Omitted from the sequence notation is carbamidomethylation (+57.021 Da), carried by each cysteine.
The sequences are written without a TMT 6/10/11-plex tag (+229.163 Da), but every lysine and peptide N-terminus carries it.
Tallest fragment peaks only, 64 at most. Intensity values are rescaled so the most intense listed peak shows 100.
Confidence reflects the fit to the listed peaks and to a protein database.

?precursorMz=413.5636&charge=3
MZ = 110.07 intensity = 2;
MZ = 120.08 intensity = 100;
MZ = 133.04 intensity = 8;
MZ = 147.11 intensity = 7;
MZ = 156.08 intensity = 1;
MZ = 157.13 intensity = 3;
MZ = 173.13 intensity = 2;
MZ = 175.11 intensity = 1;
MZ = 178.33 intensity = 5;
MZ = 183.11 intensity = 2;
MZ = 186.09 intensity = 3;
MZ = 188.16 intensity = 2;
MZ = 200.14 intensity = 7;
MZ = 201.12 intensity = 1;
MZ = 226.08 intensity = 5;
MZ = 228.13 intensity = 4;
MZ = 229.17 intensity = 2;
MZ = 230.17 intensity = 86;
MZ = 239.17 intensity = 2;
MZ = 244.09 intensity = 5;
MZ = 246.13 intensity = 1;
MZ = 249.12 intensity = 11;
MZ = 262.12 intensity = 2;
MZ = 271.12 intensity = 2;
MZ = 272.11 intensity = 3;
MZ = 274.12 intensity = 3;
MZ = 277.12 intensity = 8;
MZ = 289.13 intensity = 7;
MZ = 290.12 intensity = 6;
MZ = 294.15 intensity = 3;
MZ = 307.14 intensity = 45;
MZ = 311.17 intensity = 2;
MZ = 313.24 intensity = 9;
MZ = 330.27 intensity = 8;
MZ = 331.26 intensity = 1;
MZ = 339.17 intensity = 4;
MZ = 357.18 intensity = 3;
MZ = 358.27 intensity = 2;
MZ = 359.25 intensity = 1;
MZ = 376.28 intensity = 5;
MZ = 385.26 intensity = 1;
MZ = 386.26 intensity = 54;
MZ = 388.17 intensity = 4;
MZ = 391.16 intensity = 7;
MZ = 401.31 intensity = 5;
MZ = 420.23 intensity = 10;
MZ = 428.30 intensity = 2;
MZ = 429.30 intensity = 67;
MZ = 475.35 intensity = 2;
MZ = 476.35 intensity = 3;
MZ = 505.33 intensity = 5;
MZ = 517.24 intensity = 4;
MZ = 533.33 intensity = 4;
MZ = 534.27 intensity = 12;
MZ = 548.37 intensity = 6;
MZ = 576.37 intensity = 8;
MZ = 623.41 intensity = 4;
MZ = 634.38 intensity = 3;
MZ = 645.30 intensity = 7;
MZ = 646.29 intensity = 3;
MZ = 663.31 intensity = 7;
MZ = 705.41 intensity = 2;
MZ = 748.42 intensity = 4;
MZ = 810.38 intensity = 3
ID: GFVTADMIR [moderate, 70%]
Measured neutral mass: 1237.669 Da
Identified fragments:
MZ = 110.07 intensity = 2 id = none;
MZ = 120.08 intensity = 100 id = imm F;
MZ = 133.04 intensity = 8 id = none;
MZ = 147.11 intensity = 7 id = none;
MZ = 156.08 intensity = 1 id = none;
MZ = 157.13 intensity = 3 id = none;
MZ = 173.13 intensity = 2 id = none;
MZ = 175.11 intensity = 1 id = none;
MZ = 178.33 intensity = 5 id = none;
MZ = 183.11 intensity = 2 id = none;
MZ = 186.09 intensity = 3 id = none;
MZ = 188.16 intensity = 2 id = none;
MZ = 200.14 intensity = 7 id = none;
MZ = 201.12 intensity = 1 id = none;
MZ = 226.08 intensity = 5 id = none;
MZ = 228.13 intensity = 4 id = none;
MZ = 229.17 intensity = 2 id = none;
MZ = 230.17 intensity = 86 id = whole tag;
MZ = 239.17 intensity = 2 id = none;
MZ = 244.09 intensity = 5 id = none;
MZ = 246.13 intensity = 1 id = none;
MZ = 249.12 intensity = 11 id = none;
MZ = 262.12 intensity = 2 id = none;
MZ = 271.12 intensity = 2 id = none;
MZ = 272.11 intensity = 3 id = none;
MZ = 274.12 intensity = 3 id = none;
MZ = 277.12 intensity = 8 id = none;
MZ = 289.13 intensity = 7 id = none;
MZ = 290.12 intensity = 6 id = none;
MZ = 294.15 intensity = 3 id = none;
MZ = 307.14 intensity = 45 id = none;
MZ = 311.17 intensity = 2 id = none;
MZ = 313.24 intensity = 9 id = none;
MZ = 330.27 intensity = 8 id = none;
MZ = 331.26 intensity = 1 id = none;
MZ = 339.17 intensity = 4 id = none;
MZ = 357.18 intensity = 3 id = none;
MZ = 358.27 intensity = 2 id = none;
MZ = 359.25 intensity = 1 id = none;
MZ = 376.28 intensity = 5 id = none;
MZ = 385.26 intensity = 1 id = none;
MZ = 386.26 intensity = 54 id = none;
MZ = 388.17 intensity = 4 id = none;
MZ = 391.16 intensity = 7 id = none;
MZ = 401.31 intensity = 5 id = none;
MZ = 420.23 intensity = 10 id = none;
MZ = 428.30 intensity = 2 id = none;
MZ = 429.30 intensity = 67 id = none;
MZ = 475.35 intensity = 2 id = none;
MZ = 476.35 intensity = 3 id = none;
MZ = 505.33 intensity = 5 id = a3;
MZ = 517.24 intensity = 4 id = y4-NH3;
MZ = 533.33 intensity = 4 id = b3;
MZ = 534.27 intensity = 12 id = y4;
MZ = 548.37 intensity = 6 id = none;
MZ = 576.37 intensity = 8 id = none;
MZ = 623.41 intensity = 4 id = none;
MZ = 634.38 intensity = 3 id = b4;
MZ = 645.30 intensity = 7 id = none;
MZ = 646.29 intensity = 3 id = none;
MZ = 663.31 intensity = 7 id = none;
MZ = 705.41 intensity = 2 id = b5;
MZ = 748.42 intensity = 4 id = none;
MZ = 810.38 intensity = 3 id = none

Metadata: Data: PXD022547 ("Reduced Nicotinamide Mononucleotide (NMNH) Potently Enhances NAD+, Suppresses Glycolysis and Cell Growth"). The material is from Homo sapiens. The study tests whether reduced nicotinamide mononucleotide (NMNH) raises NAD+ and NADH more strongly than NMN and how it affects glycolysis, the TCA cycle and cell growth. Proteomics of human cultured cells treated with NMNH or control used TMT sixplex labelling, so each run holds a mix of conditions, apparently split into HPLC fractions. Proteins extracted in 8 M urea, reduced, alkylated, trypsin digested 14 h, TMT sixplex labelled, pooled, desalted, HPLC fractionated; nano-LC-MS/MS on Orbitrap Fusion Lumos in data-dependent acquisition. The sample: material: cultured cells. Digest: trypsin. Acquisition details: instrument Orbitrap Fusion Lumos, fragmentation HCD.